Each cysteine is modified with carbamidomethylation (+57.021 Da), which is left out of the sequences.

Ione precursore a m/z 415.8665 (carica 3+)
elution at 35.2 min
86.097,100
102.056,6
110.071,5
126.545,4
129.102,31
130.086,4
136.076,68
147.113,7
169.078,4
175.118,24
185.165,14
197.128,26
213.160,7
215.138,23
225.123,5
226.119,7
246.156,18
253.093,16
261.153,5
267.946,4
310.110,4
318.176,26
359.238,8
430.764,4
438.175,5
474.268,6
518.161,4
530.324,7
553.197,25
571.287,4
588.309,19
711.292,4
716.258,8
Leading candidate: DHGQDYLVGNK
Chance of being right: 99%
Chemical formula: C53H80N16O19
Monoisotopic mass: 1244.5786 Da
Precursor mass error: -0.7 ppm
Intensity explained: 66%
Neutral mass: 1244.578 Da
Order not fixed by the main ion series: D1-H2, L7-V8
Interpreted peaks:
86.097,100 "L/I immonium"
102.056,6 "n/a"
110.071,5 "H immonium"
126.545,4 "n/a"
129.102,31 "y1-18"
130.086,4 "y1-17"
136.076,68 "Y immonium"
147.113,7 "y1"
169.078,4 "n/a"
175.118,24 "n/a"
185.165,14 "LV-28 internal"
197.128,26 "n/a"
213.160,7 "LV internal"
215.138,23 "n/a"
225.123,5 "n/a"
226.119,7 "n/a"
246.156,18 "n/a"
253.093,16 "b2"
261.153,5 "y2"
267.946,4 "n/a"
310.110,4 "b3"
318.176,26 "y3"
359.238,8 "n/a"
430.764,4 "n/a"
438.175,5 "b4"
474.268,6 "n/a"
518.161,4 "n/a"
530.324,7 "y5"
553.197,25 "b5"
571.287,4 "n/a"
588.309,19 "n/a"
711.292,4 "n/a"
716.258,8 "b6"

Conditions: The sample was taken from Taeniopygia guttata. Conditions of this sample: run type: fraction series; extract: RIPA buffer protein extract, SDS-PAGE in-gel tryptic digest. Protein digestion was performed with trypsin. Setup: Q Exactive, HCD.